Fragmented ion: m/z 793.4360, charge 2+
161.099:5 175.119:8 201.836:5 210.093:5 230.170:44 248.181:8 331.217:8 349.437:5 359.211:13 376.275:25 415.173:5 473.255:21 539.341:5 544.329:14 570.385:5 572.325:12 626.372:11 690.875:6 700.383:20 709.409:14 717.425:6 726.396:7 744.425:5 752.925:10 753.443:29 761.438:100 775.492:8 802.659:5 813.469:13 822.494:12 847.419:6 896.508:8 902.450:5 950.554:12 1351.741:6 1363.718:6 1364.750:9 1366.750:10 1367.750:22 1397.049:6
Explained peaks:
y1 +K(tmt): 376.275
y2 +Y: 539.341
y3 +S: 626.372
b1 +(tmt)-E: 359.211
b2 +N: 473.255
b3 +V: 572.325
b4 +Q: 700.383
b5 +L: 813.469
y4-CH4SO: 709.409
y5-CH4SO: 822.494
y6-CH4SO: 950.554
b6-CH4SO: 896.508
a1: 331.217
a3: 544.329
parent-CH4SO++: 761.438
intact tag: 230.170
Potential peptides:
* (tmt)-ENVQLM(ox)SYK(tmt): 99%
Elemental formula: C64[13C]8H118N14[15N]2O21S
Mass error: -0.8 ppm
Intensity explained: 63%
Source protein: Nonsense-mediated mRNA decay factor SMG8 (SMG8, A0A8C0MJW9)
Neutral mass: 1584.857 Da

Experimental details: Source species: Canis lupus familiaris. Experimental condition: strain: MDCK-II. Digestion: trypsin. The peptides were measured on Orbitrap Fusion Lumos.